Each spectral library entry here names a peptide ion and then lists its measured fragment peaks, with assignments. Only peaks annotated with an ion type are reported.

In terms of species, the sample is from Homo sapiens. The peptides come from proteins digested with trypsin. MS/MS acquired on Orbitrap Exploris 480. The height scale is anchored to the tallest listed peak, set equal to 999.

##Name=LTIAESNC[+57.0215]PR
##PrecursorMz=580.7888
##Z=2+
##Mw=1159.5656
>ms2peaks
[175.118, 156] (y1),[187.144, 525] (a2),[197.129, 179] (b2-H2O),[215.139, 332] (b2),[255.147, 71] (y2-NH3),
[272.172, 78] (y2),[310.213, 203] (b3-H2O),[546.246, 133] (y4),[633.275, 418] (y5),[762.320, 497] (y6),
[833.361, 999] (y7),[946.446, 466] (y8),[1047.502, 102] (y9)
Match confidence: 99%

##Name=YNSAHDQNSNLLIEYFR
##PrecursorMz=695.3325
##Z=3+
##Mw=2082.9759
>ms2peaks
[120.081, 150] (immonium F),[136.076, 461] (immonium Y),[175.119, 177] (y1),[278.116, 114] (b2),[305.161, 73] (y2-NH3),
[485.248, 208] (y3),[500.199, 77] (b9-H2O 2+),[509.201, 86] (b9 2+),[557.223, 107] (b10-H2O 2+),[566.230, 94] (b10 2+),
[614.293, 607] (y4),[622.768, 122] (b11 2+),[727.377, 999] (y5),[840.465, 593] (y6),[930.367, 82] (b8),
[953.541, 117] (y7),[999.392, 71] (b9-H2O),[1017.409, 83] (b9),[1114.405, 72] (b10-NH3),[1131.439, 195] (b10),
[1244.532, 102] (b11)
Match confidence: 99%

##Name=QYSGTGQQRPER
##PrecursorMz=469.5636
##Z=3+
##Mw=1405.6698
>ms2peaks
[136.076, 432] (immonium Y),[175.119, 314] (y1),[264.135, 93] (a2),[274.119, 79] (b2-H2O),[401.214, 109] (y3),
[435.730, 275] (y7 2+),[463.561, 634] (p-H2O 3+),[486.259, 178] (y8 2+),[505.761, 58] (y9-H2O 2+),[514.765, 420] (y9 2+),
[549.273, 130] (y10-H2O 2+),[558.282, 999] (y10 2+),[639.810, 157] (y11 2+),[668.349, 73] (y5-NH3)
Match confidence: 99%

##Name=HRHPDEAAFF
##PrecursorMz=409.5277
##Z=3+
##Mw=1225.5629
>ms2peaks
[120.081, 999] (immonium F),[166.086, 315] (y1),[213.086, 12] (int PD),[277.141, 15] (b2-NH3),[294.167, 29] (b2),
[313.154, 18] (y2),[322.156, 167] (b5 2+),[342.131, 11] (int PDE),[386.678, 224] (b6 2+),[422.196, 361] (b7 2+),
[431.227, 44] (b3),[457.716, 142] (b8 2+),[643.306, 17] (b5),[772.352, 17] (b6),[843.387, 29] (b7),
[886.431, 47] (a8),[914.424, 75] (b8)
Match confidence: 99%